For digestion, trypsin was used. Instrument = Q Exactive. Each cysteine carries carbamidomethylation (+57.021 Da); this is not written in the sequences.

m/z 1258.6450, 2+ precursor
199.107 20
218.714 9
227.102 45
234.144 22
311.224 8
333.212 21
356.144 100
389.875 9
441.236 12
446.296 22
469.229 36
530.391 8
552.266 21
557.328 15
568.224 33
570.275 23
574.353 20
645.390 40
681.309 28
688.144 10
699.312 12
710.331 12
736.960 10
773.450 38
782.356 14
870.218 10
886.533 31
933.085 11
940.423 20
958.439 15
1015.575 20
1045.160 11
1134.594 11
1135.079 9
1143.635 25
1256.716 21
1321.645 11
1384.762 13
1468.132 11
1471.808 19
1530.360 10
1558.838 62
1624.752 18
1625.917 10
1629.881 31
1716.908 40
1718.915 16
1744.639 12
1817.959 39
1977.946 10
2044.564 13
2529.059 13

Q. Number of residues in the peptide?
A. A total of 23 residues.

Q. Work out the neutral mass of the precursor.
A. Subtract 1.00728 from the m/z and multiply the result by 2: 2515.275 Da.

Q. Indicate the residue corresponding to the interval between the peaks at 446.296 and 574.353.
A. Gap 128.057: glutamine (Q), residue mass 128.059.

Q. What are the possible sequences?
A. ETPEELTSASSQLQELQAQLVSK
Est. probability: 99%
Other candidates: n/a

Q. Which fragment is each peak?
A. 199.107 is int. TP, 227.102 is int. PE, 234.144 is y2, 333.212 is y3, 356.144 is int. PEE, 446.296 is y4, 469.229 is int. PEEL, 557.328 is y5-NH3, 568.224 is b5-H2O, 570.275 is int. PEELT, 574.353 is y5, 645.390 is y6, 681.309 is b6-H2O, 699.312 is b6, 773.450 is y7, 782.356 is b7-H2O, 886.533 is y8, 940.423 is b9-H2O, 958.439 is b9, 1015.575 is y9, 1134.594 is y21-H2O^2, 1135.079 is y21-NH3^2, 1143.635 is y10, 1256.716 is y11, 1471.808 is y13, 1558.838 is y14, 1629.881 is y15, 1716.908 is y16, 1817.959 is y17

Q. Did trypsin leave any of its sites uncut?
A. None.

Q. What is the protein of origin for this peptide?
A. Kinectin 1 (KTN1, A0A671USX8), residues 843 to 865.

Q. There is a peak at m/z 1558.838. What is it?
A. That's y14 at m/z 1558.838, in other words the last 14 residues (SSQLQELQAQLVSK), charge 1+.

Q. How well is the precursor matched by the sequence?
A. The theoretical m/z is 1258.6399, which gives an error of +4.0 ppm.